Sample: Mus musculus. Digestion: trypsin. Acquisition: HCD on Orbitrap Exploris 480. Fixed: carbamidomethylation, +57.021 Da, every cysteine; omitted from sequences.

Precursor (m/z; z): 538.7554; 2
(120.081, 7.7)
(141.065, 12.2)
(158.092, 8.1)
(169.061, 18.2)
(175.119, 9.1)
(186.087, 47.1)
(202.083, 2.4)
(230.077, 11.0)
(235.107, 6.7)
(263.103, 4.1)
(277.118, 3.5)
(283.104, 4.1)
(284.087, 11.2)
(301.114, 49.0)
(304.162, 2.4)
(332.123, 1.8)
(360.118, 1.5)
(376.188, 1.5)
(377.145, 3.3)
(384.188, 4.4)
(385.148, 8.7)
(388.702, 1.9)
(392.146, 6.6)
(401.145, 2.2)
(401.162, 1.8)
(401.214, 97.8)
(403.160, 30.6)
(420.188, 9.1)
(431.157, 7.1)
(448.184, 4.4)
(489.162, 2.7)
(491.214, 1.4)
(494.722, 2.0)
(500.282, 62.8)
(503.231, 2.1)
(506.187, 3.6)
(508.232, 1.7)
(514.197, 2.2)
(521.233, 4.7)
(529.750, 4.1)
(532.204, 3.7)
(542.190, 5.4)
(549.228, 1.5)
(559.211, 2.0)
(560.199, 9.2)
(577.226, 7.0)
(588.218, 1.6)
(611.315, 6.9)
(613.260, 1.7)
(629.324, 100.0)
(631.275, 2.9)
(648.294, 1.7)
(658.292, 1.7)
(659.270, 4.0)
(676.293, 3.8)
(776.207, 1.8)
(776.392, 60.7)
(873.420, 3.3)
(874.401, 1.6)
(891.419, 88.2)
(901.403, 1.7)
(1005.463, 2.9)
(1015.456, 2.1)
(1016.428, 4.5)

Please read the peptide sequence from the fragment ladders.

For the precursor at m/z 538.7554 in charge state 2+, the neutral mass is 1075.496 Da.

Reading from the C-terminal end, the y series starts at water plus a proton (19.018):
y1 175.119: +156.101 = R
y2 304.162: +129.043 = E
y3 401.214: +97.052 = P
y4 500.282: +99.068 = V
y5 629.324: +129.042 = E
y6 776.392: +147.068 = F
y7 891.419: +115.027 = D
y8 1005.463: +114.044 = N
From: last y ion; to: whole peptide (MH+); difference: 71.04 = A

b ions: N-terminus first, starting mass one proton (1.007):
b2 186.087: +185.080 = possibly A + N, or G + Q (order not shown)
b3 301.114: +115.027 = D
b4 448.184: +147.070 = F
b5 577.226: +129.042 = E
b6 676.293: +99.067 = V
Remaining mass between the last b ion and MH+ - H2O: 382.20 = an unresolved gap

The peptide comes out as ANDFEVPER, calculated mass 1075.493 Da.

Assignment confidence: 0.99
Marked peaks:
- 629.324: y_5
- 401.214: y_3
- 891.419: y_7
- 500.282: y_4
- 776.392: y_6
- 301.114: b_3
- 186.087: b_2
- 169.061: b_2-NH3
- 284.087: b_3-NH3
- 230.077: internal ND
- 560.199: b_5-NH3
- 420.188: a_4
- 175.119: y_1
- 158.092: a_2
- 120.081: immonium F
- 431.157: b_4-NH3
- 577.226: b_5
- 611.315: y_5-H2O
- 235.107: internal DF-CO
- 392.146: internal DFE
- 448.184: b_4
- 384.188: y_3-NH3
- 263.103: internal DF
- 283.104: b_3-H2O
- 529.750: precursor-H2O++
- 659.270: b_6-NH3
- 676.293: b_6
- 506.187: internal NDFE
- 277.118: internal FE
- 377.145: internal NDF
- 1005.463: y_8
- 304.162: y_2
- 202.083: internal ND-CO
- 503.231: y_8++
- 494.722: y_8-NH3++
- 559.211: b_5-H2O
- 388.702: y_6++
- 648.294: a_6
- 874.401: y_7-NH3
- 376.188: internal FEV
- 549.228: a_5
- 491.214: internal DFEV